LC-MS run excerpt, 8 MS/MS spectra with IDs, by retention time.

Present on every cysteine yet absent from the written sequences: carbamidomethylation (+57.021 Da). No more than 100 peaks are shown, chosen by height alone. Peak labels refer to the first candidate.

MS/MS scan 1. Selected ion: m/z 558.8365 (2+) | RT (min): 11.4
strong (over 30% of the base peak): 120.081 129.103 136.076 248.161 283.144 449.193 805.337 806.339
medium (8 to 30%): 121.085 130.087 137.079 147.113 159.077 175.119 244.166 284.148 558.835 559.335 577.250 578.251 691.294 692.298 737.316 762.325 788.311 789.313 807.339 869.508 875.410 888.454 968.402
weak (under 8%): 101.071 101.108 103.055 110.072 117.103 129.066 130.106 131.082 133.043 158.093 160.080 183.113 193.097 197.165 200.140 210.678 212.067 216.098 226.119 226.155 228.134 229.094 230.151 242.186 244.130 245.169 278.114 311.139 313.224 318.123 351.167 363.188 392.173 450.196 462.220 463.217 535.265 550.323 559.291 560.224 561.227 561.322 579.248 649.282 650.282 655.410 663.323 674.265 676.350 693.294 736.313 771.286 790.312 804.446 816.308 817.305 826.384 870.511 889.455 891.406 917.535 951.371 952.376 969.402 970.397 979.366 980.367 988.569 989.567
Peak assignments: y1-H2O+ at 129.103 | y2+ at 248.161 | p++ at 558.835 | y1+ at 147.113 | b8+ at 869.508 | p++ M+1 at 559.335 | y1-NH3+ at 130.087 | y9+ at 988.569 | y2-H2O+ at 230.151 | b8+ M+1 at 870.511 | a1+ at 101.108 | p-NH3++ at 550.323 | y1-H2O+ M+1 at 130.106 | b2+ at 242.186 | y9+ M+1 at 989.567
Proposed peptide: KLDAEIAKTK
Confidence: 0.90
Close rivals: n/a

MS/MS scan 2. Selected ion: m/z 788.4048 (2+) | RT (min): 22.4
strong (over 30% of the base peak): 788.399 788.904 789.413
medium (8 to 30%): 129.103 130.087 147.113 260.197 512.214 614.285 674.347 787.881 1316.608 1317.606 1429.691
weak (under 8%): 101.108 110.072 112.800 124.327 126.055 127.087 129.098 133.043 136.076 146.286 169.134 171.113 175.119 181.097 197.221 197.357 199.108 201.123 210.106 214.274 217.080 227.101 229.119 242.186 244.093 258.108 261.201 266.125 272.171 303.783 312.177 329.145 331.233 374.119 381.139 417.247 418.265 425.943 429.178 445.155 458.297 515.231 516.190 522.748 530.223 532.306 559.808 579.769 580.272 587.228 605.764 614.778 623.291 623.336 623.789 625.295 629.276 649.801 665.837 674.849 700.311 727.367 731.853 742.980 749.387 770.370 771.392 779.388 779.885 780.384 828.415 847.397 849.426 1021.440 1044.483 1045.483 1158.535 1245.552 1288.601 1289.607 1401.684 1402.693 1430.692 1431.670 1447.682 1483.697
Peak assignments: p++ at 788.399 | p++ M+2 at 789.413 | p++ M+1 at 788.904 | y1+ at 147.113 | b12+ at 1316.608 | y1-H2O+ at 129.103 | y12++ at 674.347 | y2+ at 260.197 | b12+ M+1 at 1317.606 | b13+ at 1429.691 | y1-NH3+ at 130.087 | b5+ at 614.285 | y12++ M+1 at 674.849 | b13+ M+1 at 1430.692 | b11++ at 623.291 | a13+ at 1401.684 | b9+ at 1044.483 | a12+ at 1288.601 | p-H2O++ at 779.388 | y10++ at 559.808 | p-H2O++ M+1 at 779.885 | b11-NH3++ at 614.778 | p-H2O++ M+2 at 780.384 | b11+ at 1245.552 | y5+ at 532.306 | b10++ at 579.769 | y3+ at 331.233 | b12-H2O++ at 649.801 | b11++ M+1 at 623.789 | a12+ M+1 at 1289.607 | y4+ at 418.265 | b10+ at 1158.535 | b9+ M+1 at 1045.483 | a13+ M+1 at 1402.693 | b6+ at 727.367 | b9++ at 522.748 | y8+ at 849.426 | b7+ at 828.415 | internal EN at 244.093 | b10++ M+1 at 580.272 | imm K at 101.108 | b2+ at 229.119 | y12-NH3++ at 665.837 | y13++ at 731.853 | y2+ M+1 at 261.201 | a2+ at 201.123 | y2-H2O+ at 242.186 | internal SE at 217.080
Proposed peptide: LDNDRLTSENSALK
Confidence: 0.99
Close rivals: n/a

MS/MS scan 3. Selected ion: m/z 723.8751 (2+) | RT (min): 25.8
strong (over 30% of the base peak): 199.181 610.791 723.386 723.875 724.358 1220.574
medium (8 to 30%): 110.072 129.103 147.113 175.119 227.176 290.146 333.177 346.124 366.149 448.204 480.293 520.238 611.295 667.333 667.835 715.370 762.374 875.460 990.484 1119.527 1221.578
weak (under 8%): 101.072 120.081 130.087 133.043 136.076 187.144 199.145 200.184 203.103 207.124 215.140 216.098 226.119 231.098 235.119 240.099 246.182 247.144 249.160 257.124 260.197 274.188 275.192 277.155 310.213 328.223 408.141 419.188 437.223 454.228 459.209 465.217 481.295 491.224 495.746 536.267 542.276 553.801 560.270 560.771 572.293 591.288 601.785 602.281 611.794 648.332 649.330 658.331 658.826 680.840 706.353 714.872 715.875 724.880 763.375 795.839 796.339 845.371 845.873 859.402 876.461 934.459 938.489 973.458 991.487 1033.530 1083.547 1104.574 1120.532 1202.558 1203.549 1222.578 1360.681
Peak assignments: p++ at 723.875 | a2+ at 199.181 | y10++ at 610.791 | y10+ at 1220.574 | y1+ at 175.119 | b2+ at 227.176 | y10++ M+1 at 611.295 | y10+ M+1 at 1221.578 | y8+ at 990.484 | y11++ at 667.333 | y6+ at 762.374 | y9+ at 1119.527 | y2+ at 290.146 | y7+ at 875.460 | y4+ at 520.238 | y11++ M+1 at 667.835 | p-H2O++ M+1 at 715.370 | internal TED at 346.124 | p-H2O++ at 714.872 | y8++ at 495.746 | y5+ at 648.332 | y8+ M+1 at 991.487 | y9+ M+1 at 1120.532 | b3+ at 328.223 | internal TE at 231.098 | y10-H2O++ at 601.785 | y7+ M+1 at 876.461 | internal LT at 215.140 | internal LT-CO at 187.144 | y9++ at 560.270 | y10-H2O++ M+1 at 602.281 | y6+ M+1 at 763.375 | b5+ at 572.293 | internal TE-CO at 203.103 | y11-H2O++ at 658.331 | a2+ M+1 at 200.184 | y10-NH3+ at 1203.549 | y5+ M+1 at 649.330 | internal LTED at 459.209 | y10++ M+2 at 611.794 | y3+ at 419.188 | y10-H2O+ at 1202.558 | b3-H2O+ at 310.213 | y9++ M+1 at 560.771 | y10+ M+2 at 1222.578 | y8-NH3+ at 973.458 | p-H2O++ M+2 at 715.875
Proposed peptide: LLTEDLNKTEDR
Confidence: 0.99
Close rivals: n/a

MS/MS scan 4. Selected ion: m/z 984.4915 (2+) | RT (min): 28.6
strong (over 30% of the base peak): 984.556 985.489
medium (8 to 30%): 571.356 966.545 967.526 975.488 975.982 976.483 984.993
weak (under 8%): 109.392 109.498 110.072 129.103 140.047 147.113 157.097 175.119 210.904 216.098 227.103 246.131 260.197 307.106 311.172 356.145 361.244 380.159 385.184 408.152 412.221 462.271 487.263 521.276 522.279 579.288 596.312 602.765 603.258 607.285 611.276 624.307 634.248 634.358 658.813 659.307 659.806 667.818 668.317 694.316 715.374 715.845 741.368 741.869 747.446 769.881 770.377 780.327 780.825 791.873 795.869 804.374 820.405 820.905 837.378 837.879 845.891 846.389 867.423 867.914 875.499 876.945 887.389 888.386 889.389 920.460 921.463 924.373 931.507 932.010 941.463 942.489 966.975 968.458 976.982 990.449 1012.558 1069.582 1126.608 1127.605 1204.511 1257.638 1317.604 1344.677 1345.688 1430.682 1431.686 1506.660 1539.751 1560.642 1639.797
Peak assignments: p-NH3++ at 975.982 | p-NH3++ M+1 at 976.483 | p-H2O++ at 975.488 | y4+ at 521.276 | y13+ at 1344.677 | p-NH3++ M+2 at 976.982 | y1-H2O+ at 129.103 | y11+ at 1126.608 | b13-NH3++ at 602.765 | b14-NH3++ at 659.307 | y13+ M+1 at 1345.688 | y16++ at 820.405 | y5+ at 634.358 | y16++ M+1 at 820.905 | y12+ at 1257.638 | y8+ at 875.499 | imm H at 110.072 | b14-NH3++ M+1 at 659.806 | b15-NH3++ at 715.845 | y4+ M+1 at 522.279 | b17-H2O++ at 845.891 | y14++ at 741.368 | b17-H2O++ M+1 at 846.389 | y18++ at 920.460 | b13-NH3+ at 1204.511 | y3+ at 361.244 | y2+ at 260.197 | y17++ at 876.945 | b14++ at 667.818 | b14++ M+1 at 668.317 | b7-NH3+ at 694.316 | b14-NH3+ at 1317.604 | y9+ at 1012.558 | y1+ at 147.113 | b2+ at 216.098 | b16++ at 804.374 | y6+ at 747.446 | b3-H2O+ at 311.172 | y11+ M+1 at 1127.605 | y15++ M+1 at 770.377 | b15-NH3+ at 1430.682 | b13++ at 611.276 | y14++ M+1 at 741.869 | y10+ at 1069.582 | b15-NH3+ M+1 at 1431.686 | y16+ at 1639.797 | y15++ at 769.881 | b6-NH3+ at 607.285 | b4-H2O+ at 412.221 | b14-H2O++ at 658.813 | a6+ at 596.312 | b6+ at 624.307 | b16-NH3++ at 795.869
Proposed peptide: QSITGHSMGGHGALICTLK
Confidence: 0.99
Close rivals: n/a

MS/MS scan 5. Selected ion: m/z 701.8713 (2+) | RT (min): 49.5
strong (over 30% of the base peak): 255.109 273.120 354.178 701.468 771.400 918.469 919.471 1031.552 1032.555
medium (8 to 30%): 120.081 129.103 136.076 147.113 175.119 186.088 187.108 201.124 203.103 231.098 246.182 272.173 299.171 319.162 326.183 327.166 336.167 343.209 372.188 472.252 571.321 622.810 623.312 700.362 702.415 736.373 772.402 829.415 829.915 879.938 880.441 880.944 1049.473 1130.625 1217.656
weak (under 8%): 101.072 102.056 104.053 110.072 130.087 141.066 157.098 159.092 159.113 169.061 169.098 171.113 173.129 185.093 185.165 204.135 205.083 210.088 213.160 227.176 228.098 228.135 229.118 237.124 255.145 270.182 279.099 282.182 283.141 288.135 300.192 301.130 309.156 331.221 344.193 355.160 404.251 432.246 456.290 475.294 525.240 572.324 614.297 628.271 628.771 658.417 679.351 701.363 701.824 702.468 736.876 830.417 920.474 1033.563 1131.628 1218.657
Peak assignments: y8+ at 918.469 | y9+ at 1031.552 | b3-H2O+ at 255.109 | y7+ at 771.400 | y8+ M+1 at 919.471 | y9+ M+1 at 1032.555 | b4-H2O+ at 354.178 | b3+ at 273.120 | b2+ at 186.088 | y3+ at 343.209 | y5+ at 571.321 | y1+ at 175.119 | b4+ at 372.188 | imm F at 120.081 | y3-NH3+ at 326.183 | y2+ at 272.173 | y7+ M+1 at 772.402 | y10+ at 1130.625 | y11+ at 1217.656 | y4+ at 472.252 | internal SV at 187.108 | internal EV-CO at 201.124 | y2-NH3+ at 255.145 | b4-NH3+ at 355.160 | y8+ M+2 at 920.474 | internal VI-CO at 185.165 | y10+ M+1 at 1131.628 | imm E at 102.056 | internal SV-CO at 159.113 | y11+ M+1 at 1218.657 | y9+ M+2 at 1033.563 | b2-NH3+ at 169.061 | internal VI at 213.160 | a4+ at 344.193 | internal EV at 229.118 | internal SVI-H2O at 282.182 | internal SVI at 300.192 | internal AP at 169.098 | y5+ M+1 at 572.324
Proposed peptide: ANSVIFAEVEAPR
Confidence: 0.99
Close rivals: n/a

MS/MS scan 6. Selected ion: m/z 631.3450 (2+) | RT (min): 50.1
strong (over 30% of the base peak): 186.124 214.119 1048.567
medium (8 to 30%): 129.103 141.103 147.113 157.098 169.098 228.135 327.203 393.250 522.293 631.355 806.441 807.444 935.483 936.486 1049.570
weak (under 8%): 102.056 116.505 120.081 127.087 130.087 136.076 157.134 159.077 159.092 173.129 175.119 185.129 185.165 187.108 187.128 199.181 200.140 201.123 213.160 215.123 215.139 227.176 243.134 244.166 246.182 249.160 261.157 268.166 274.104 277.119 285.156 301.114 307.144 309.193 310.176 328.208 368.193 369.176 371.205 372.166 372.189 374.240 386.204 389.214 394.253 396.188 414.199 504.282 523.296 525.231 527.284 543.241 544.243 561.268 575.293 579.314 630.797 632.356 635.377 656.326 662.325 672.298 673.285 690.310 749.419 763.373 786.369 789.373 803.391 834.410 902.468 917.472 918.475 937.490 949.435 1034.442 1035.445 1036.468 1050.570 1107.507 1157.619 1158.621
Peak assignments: a2+ at 186.124 | b2+ at 214.119 | y9+ at 1048.567 | y8+ at 935.483 | y9+ M+1 at 1049.570 | y7+ at 806.441 | y1-H2O+ at 129.103 | b3+ at 327.203 | y8+ M+1 at 936.486 | y3+ at 393.250 | y1+ at 147.113 | y4+ at 522.293 | y7+ M+1 at 807.444 | internal NI at 228.135 | a2+ M+1 at 187.128 | internal LE at 243.134 | internal LE-CO at 215.139 | internal LEGN at 414.199 | imm F at 120.081 | y8-H2O+ at 917.472 | y1-NH3+ at 130.087 | y9+ M+2 at 1050.570 | y2+ at 246.182 | internal EGN at 301.114 | b2+ M+1 at 215.123 | internal VL-CO at 185.165 | y5+ at 635.377 | y6+ at 749.419 | y8-H2O+ M+1 at 918.475 | internal NI-CO at 200.140 | y4+ M+1 at 523.296 | imm E at 102.056 | y4-H2O+ at 504.282 | y8+ M+2 at 937.490 | b3-H2O+ at 309.193 | internal VL at 213.160 | y3+ M+1 at 394.253 | b3-NH3+ at 310.176 | b3+ M+1 at 328.208 | internal GNI at 285.156 | internal EF at 277.119
Proposed peptide: NVLEGNIEFVK
Confidence: 0.99
Close rivals: n/a

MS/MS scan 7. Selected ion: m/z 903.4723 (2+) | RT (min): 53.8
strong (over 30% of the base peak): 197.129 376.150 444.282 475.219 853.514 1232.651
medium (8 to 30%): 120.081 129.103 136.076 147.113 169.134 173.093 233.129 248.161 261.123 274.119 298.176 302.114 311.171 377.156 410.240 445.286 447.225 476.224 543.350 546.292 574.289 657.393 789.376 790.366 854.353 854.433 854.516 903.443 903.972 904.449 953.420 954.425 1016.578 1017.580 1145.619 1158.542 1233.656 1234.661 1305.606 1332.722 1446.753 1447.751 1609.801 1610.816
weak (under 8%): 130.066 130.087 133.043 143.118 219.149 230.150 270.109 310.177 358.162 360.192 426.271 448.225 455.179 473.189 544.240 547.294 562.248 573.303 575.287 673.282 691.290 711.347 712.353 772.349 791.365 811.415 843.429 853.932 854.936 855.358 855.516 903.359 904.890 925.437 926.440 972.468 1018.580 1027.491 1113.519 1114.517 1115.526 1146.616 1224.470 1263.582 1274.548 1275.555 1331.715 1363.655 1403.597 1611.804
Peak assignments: y4+ at 444.282 | b4+ at 475.219 | y8+ at 853.514 | internal PYD at 376.150 | b2+ at 197.129 | y11+ at 1232.651 | y11+ M+1 at 1233.656 | a2+ at 169.134 | y2+ at 248.161 | y9+ at 1016.578 | y4+ M+1 at 445.286 | imm Y at 136.076 | a4+ at 447.225 | internal PY-CO at 233.129 | a5+ at 546.292 | internal PY at 261.123 | b7+ at 790.366 | y13+ M+1 at 1447.751 | y13+ at 1446.753 | b8+ at 953.420 | internal PVNV at 410.240 | y11+ M+2 at 1234.661 | internal PVN at 311.171 | y9+ M+1 at 1017.580 | y1+ at 147.113 | y14+ M+1 at 1610.816 | internal PYD M+1 at 377.156 | y1-H2O+ at 129.103 | b5+ at 574.289 | y6+ at 657.393 | y15++ M+1 at 854.433 | y10+ at 1145.619 | b4+ M+1 at 476.224 | y12+ M+1 at 1332.722 | y5+ at 543.350 | internal PVT at 298.176 | y14+ at 1609.801 | b8+ M+1 at 954.425 | y10+ M+1 at 1146.616 | b11+ at 1263.582 | b7-H2O+ at 772.349 | y15++ at 853.932 | b7+ M+1 at 791.365 | y12+ at 1331.715 | y1-NH3+ at 130.087 | internal PYDVSE at 691.290 | b3+ at 360.192 | y9+ M+2 at 1018.580 | y4-H2O+ at 426.271 | y2-H2O+ at 230.150 | a5+ M+1 at 547.294 | y15++ M+2 at 854.936 | a4+ M+1 at 448.225 | internal PYDVS at 562.248 | a8+ M+1 at 926.440 | a8+ at 925.437
Proposed peptide: VPYDVSEYPVNVPVTK
Confidence: 0.99
Close rivals: n/a

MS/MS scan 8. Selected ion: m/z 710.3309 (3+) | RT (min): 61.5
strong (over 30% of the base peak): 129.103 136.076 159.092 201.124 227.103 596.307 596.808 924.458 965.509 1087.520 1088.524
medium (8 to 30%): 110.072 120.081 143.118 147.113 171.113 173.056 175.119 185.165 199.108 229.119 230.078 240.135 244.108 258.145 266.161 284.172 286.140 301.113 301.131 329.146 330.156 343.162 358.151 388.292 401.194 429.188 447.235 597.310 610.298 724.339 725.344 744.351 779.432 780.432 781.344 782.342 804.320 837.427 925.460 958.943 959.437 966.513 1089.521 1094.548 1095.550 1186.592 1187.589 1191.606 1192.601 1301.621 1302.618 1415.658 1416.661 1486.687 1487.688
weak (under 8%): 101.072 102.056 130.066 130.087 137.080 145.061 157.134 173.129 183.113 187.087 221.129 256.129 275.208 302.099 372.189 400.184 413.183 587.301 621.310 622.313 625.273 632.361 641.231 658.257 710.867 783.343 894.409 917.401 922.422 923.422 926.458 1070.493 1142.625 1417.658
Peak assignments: y8+ at 1087.520 | imm W at 159.092 | imm Y at 136.076 | y7+ at 924.458 | y8+ M+1 at 1088.524 | y1-H2O+ at 129.103 | y2+ at 284.172 | y5+ at 724.339 | y7+ M+1 at 925.460 | b3+ at 286.140 | b2+ at 173.056 | y1+ at 147.113 | y9+ at 1186.592 | y3+ at 447.235 | y11+ at 1415.658 | a3+ at 258.145 | imm H at 110.072 | y6+ at 837.427 | y10+ at 1301.621 | internal GGW at 301.131 | internal AND at 301.113 | y10+ M+1 at 1302.618 | y4+ at 610.298 | y11+ M+1 at 1416.661 | y2-H2O+ at 266.161 | internal GGGW at 358.151 | y12+ at 1486.687 | y5+ M+1 at 725.344 | y8+ M+2 at 1089.521 | y12+ M+1 at 1487.688 | y9+ M+1 at 1187.589 | internal NDV at 329.146 | internal GWAN at 429.188 | b4+ at 343.162 | y1-NH3+ at 130.087 | a2+ at 145.061 | y7+ M+2 at 926.458 | a5+ at 372.189 | y11+ M+2 at 1417.658 | b5+ at 400.184 | b7-H2O+ at 625.273 | y8-NH3+ at 1070.493 | y16++ at 922.422 | imm Y M+1 at 137.080
Proposed peptide: DGLGGGWANDVYSINYYHK
Confidence: 0.99
Close rivals: n/a

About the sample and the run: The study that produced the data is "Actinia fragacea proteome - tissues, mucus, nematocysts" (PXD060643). Derived from Actinia fragacea. Conditions of this sample: extract: SDT buffer protein extract, trypsin digest. enzyme=trypsin. Mass spectrometer Q Exactive HF, fragmentation HCD.